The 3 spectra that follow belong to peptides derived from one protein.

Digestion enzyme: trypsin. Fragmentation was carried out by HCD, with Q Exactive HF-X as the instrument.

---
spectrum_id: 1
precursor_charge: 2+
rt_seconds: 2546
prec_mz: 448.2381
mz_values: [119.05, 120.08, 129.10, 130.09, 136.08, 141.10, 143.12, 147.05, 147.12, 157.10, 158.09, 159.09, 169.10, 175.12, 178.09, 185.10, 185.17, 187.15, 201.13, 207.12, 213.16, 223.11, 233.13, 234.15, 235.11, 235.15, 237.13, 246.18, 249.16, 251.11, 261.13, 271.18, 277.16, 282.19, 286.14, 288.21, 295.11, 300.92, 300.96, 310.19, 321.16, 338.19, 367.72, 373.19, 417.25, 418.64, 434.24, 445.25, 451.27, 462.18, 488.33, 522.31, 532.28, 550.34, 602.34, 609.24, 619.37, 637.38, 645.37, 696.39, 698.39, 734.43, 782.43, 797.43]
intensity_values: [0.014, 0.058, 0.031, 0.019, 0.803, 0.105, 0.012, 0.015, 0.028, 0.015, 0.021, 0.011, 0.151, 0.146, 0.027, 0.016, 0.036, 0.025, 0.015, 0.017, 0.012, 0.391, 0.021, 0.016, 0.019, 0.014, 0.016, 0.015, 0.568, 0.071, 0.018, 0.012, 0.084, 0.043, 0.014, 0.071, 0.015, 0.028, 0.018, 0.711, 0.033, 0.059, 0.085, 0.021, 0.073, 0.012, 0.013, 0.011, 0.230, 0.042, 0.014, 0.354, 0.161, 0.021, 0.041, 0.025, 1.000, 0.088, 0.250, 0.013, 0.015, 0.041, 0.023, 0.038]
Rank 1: SYIDELR, probability 99%
Labelled peaks:
136.08 imm. Y
223.11 a2
645.37 y5
532.28 y4
175.12 y1
417.25 y3
251.11 b2
288.21 y2
158.09 y1-17
271.18 y2-17

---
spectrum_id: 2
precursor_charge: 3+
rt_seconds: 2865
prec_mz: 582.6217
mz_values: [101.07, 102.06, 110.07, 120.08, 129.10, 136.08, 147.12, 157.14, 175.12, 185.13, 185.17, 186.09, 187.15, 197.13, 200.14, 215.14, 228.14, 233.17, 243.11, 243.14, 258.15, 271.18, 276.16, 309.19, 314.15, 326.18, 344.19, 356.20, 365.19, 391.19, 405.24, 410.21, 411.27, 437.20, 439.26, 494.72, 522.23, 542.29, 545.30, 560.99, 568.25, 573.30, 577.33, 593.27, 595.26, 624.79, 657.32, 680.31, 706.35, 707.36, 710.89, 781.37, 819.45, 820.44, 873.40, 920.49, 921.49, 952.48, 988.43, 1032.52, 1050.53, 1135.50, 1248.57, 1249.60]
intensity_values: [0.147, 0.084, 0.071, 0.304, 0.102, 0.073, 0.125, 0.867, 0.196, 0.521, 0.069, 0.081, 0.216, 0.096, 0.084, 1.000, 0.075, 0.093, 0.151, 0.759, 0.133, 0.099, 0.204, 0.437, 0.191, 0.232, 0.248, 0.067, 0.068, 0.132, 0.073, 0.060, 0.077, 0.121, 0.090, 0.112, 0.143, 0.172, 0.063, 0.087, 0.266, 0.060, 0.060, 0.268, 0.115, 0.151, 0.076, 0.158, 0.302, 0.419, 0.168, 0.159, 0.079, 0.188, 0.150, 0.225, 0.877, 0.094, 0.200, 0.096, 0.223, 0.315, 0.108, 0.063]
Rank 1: ALANQLFDSEDHMVR, probability 99%
Labelled peaks:
157.14 a2
185.13 b2
1135.50 y9
120.08 imm. F
568.25 y9^2
988.43 y8
175.12 y1
314.15 int(ANQ)
542.29 y4
781.37 y13^2
680.31 y11-17^2
624.79 y10^2
873.40 y7
101.07 imm. Q
437.20 y7^2
494.72 y8^2
1248.57 y10
102.06 imm. E
657.32 y5
405.24 y3
110.07 imm. H
356.20 int(NQL)
Apparently also in the isolation window: IETILAMDEK, charge 2, m/z 581.81; its peaks: y1 147.12, b2 243.14, y2 276.16, b3 344.19, y3 391.19, y4 522.23, y5 593.27, y6 706.35, y8 920.49

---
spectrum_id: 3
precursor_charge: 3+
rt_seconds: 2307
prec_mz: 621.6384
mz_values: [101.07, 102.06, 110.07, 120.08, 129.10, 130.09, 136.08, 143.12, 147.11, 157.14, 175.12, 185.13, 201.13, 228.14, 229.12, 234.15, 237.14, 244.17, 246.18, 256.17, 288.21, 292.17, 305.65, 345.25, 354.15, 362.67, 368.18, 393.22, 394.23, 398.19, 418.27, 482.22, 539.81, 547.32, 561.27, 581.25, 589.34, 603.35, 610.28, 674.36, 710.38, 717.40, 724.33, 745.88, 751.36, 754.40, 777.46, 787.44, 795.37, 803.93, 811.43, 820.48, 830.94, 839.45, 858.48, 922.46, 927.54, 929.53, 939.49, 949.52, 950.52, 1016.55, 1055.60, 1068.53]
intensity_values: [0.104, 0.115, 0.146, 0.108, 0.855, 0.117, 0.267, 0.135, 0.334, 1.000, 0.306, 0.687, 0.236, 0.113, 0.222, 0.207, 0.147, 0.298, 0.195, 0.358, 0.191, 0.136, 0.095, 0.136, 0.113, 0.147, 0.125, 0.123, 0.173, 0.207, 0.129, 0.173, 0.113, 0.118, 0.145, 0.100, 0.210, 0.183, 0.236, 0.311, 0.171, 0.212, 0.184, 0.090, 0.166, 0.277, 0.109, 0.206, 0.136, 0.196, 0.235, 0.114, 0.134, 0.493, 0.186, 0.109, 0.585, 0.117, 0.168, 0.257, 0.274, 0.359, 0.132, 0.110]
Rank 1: HVMNQNAEQTYEALSK, probability 99%
Labelled peaks:
129.10 y1-18
147.11 y1
136.08 imm. Y
201.13 y4-17^2
610.28 b5
811.43 y7
398.19 b7^2
234.15 y2
724.33 b6
482.22 b4
710.38 y6
939.49 y8
362.67 b6^2
237.14 b2
110.07 imm. H
795.37 b7
418.27 y4
368.18 b3
547.32 y5
130.09 y1-17
102.06 imm. E
354.15 b6-17^2
1068.53 y9
922.46 y8-17
101.07 imm. Q
305.65 b5^2

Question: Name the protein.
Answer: Chaperone protein ClpB (clpB, A0A2X0QM83, Brochothrix thermosphacta).

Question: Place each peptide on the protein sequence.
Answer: HVMNQNAEQTYEALSK (147-162), SYIDELR (476-482), ALANQLFDSEDHMVR (619-633).

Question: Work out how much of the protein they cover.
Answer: They account for 38 of the protein's 862 residues (4%).